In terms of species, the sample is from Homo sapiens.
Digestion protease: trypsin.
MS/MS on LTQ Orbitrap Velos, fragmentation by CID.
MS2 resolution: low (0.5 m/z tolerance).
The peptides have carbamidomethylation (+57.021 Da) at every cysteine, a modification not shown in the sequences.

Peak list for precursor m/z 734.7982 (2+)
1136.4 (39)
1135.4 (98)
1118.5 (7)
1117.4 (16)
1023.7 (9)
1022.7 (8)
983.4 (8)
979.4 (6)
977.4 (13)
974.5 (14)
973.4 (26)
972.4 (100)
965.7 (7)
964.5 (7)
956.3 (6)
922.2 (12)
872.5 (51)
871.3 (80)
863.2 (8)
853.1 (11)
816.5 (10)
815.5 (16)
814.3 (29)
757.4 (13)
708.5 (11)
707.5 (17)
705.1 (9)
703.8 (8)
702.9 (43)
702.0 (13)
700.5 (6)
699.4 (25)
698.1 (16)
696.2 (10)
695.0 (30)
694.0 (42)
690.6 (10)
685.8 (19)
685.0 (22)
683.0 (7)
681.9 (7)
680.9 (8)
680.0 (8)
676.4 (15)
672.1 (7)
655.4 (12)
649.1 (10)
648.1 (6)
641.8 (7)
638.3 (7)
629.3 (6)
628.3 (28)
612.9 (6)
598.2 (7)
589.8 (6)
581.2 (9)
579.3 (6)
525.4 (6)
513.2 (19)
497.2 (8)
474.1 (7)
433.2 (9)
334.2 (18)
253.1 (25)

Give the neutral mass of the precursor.
The m/z less the proton mass (1.00728), all multiplied by 2, is 1467.582 Da.

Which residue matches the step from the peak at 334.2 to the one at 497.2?
Observed difference: 163.0. Matching residue: tyrosine (Y). Residue mass: 163.1.

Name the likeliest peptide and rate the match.
WM(+15.99)YTGGEDCTAR(+6.02)
Assignment confidence: very high, 99%

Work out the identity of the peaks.
mz,ion
334.2,b2+
497.2,b3+
513.2,y4+
598.2,b4+
628.3,y5+
629.3,y5+ M+1
641.8,y11++
655.4,b5+
757.4,y6+
814.3,y7+
815.5,y7+ M+1
871.3,y8+
872.5,y8+ M+1
956.3,b8+
972.4,y9+
973.4,y9+ M+1
1117.4,y10-H2O+
1135.4,y10+
1136.4,y10+ M+1

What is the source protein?
Target of rapamycin complex subunit LST8 (MLST8, Q9BVC4), residues 99 to 110.

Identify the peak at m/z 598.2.
The peak at m/z 598.2 comes from b4+, that is, the first 4 residues (WMYT), charge 1+.

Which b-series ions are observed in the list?
b2, b3, b4, b5 and b8.